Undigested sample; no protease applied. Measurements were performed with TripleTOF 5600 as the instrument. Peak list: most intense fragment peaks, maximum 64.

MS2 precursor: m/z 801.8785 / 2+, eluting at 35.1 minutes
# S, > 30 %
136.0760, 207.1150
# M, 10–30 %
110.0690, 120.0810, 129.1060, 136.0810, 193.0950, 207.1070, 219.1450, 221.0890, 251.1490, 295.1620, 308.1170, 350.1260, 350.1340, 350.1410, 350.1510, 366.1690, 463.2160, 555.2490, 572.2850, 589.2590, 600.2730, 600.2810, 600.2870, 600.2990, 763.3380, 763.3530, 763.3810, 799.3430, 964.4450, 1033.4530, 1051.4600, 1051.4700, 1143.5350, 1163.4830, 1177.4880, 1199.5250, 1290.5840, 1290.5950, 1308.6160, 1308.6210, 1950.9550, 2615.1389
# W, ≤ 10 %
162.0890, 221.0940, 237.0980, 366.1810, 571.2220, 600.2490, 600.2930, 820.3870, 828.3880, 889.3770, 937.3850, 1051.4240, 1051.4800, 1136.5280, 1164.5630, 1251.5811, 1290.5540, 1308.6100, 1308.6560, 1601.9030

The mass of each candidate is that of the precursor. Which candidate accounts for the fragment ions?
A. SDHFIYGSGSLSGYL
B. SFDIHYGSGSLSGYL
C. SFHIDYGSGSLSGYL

B, namely SFDIHYGSGSLSGYL. Number of matched b and y ions: 9 for A, 11 for B and 9 for C.

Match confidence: near certain, 99%
Interpreted peaks:
ion	m/z
immonium H	110.0690
immonium F	120.0810
immonium Y	136.0760
a2	207.1150
y2	295.1620
b3	350.1340
int DIH	366.1810
b4	463.2160
a5	572.2850
b5	600.2810
b6	763.3380
b7	820.3870
b8-H2O	889.3770
b9	964.4450
b10-H2O	1033.4530
b10	1051.4600
b11	1164.5630
b12	1251.5811
b13-H2O	1290.5840
b13	1308.6100